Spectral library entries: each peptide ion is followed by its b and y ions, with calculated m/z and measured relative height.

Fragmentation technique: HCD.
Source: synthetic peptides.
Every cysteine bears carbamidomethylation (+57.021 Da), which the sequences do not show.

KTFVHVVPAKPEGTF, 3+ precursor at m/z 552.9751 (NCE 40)
1. 166.086  31.1 = y1
2. 230.150  3.8 = b2
3. 267.134  6.5 = y2
4. 307.176  70.5 = b5++
5. 324.155  2.3 = y3
6. 356.711  10.4 = b6++
7. 377.218  2.9 = b3
8. 423.721  10.4 = y8++
9. 453.198  3.8 = y4
10. 476.287  32.2 = b4
11. 550.251  97.0 = y5
12. 591.319  1.3 = y11++
13. 613.346  100.0 = b5
14. 667.385  3.1 = b12++
15. 678.346  20.4 = y6
16. 712.414  20.9 = b6
17. 749.383  8.4 = y7
18. 811.482  5.5 = b7
19. 846.436  40.2 = y8
20. 945.504  7.3 = y9

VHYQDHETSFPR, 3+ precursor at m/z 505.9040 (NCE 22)
1. 175.119  1.0 = y1
2. 237.135  35.3 = b2
3. 272.172  2.6 = y2
4. 368.685  1.1 = y6++
5. 390.675  11.5 = b6++
6. 400.198  3.0 = b3
7. 419.240  1.5 = y3
8. 437.214  6.2 = y7++
9. 455.196  23.3 = b7++
10. 494.728  2.5 = y8++
11. 528.257  0.4 = b4
12. 549.236  1.4 = b9++
13. 558.757  5.1 = y9++
14. 607.320  15.8 = y5
15. 622.770  1.7 = b10++
16. 640.289  100.0 = y10++
17. 643.283  3.2 = b5
18. 708.818  6.1 = y11++
19. 736.362  7.7 = y6
20. 780.342  1.4 = b6
21. 873.421  0.4 = y7
22. 988.448  0.9 = y8

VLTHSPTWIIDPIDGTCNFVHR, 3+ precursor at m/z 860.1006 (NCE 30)
1. 175.119  24.8 = y1
2. 213.160  9.7 = b2
3. 312.178  26.0 = y2
4. 314.207  3.8 = b3
5. 411.246  12.1 = y3
6. 416.698  5.5 = y6++
7. 451.266  12.0 = b4
8. 461.743  22.1 = b8++
9. 467.222  8.4 = y7++
10. 495.732  12.7 = y8++
11. 518.285  18.0 = b9++
12. 538.298  39.5 = b5
13. 553.246  13.9 = y9++
14. 558.315  8.1 = y4
15. 574.827  4.0 = b10++
16. 609.788  4.9 = y10++
17. 632.340  7.1 = b11++
18. 658.314  100.0 = y11++
19. 672.358  11.3 = y5
20. 680.867  4.2 = b12++
21. 715.828  16.9 = y12++
22. 736.399  17.4 = b7
23. 737.409  6.2 = b13++
24. 772.370  4.0 = y13++
25. 823.433  8.2 = b15++
26. 828.912  3.7 = y14++
27. 832.388  19.5 = y6
28. 922.478  65.8 = b8
29. 933.436  10.5 = y7
30. 972.475  3.7 = y16++
31. 990.457  58.3 = y8
32. 1021.002  9.0 = y17++
33. 1035.562  48.4 = b9
34. 1064.518  4.6 = y18++
35. 1084.528  2.6 = b19++
36. 1105.484  76.4 = y9
37. 1133.047  2.4 = y19++
38. 1148.646  17.7 = b10
39. 1218.568  14.9 = y10
40. 1263.673  43.7 = b11
41. 1315.621  69.9 = y11
42. 1430.648  30.4 = y12
43. 1543.732  10.2 = y13

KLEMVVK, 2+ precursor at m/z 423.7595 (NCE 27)
1. 147.113  54.9 = y1
2. 242.186  3.9 = b2
3. 246.181  29.7 = y2
4. 345.250  8.4 = y3
5. 371.229  4.0 = b3
6. 476.290  17.0 = y4
7. 502.269  9.2 = b4
8. 601.338  30.2 = b5
9. 605.333  56.3 = y5
10. 700.406  18.6 = b6
11. 718.417  100.0 = y6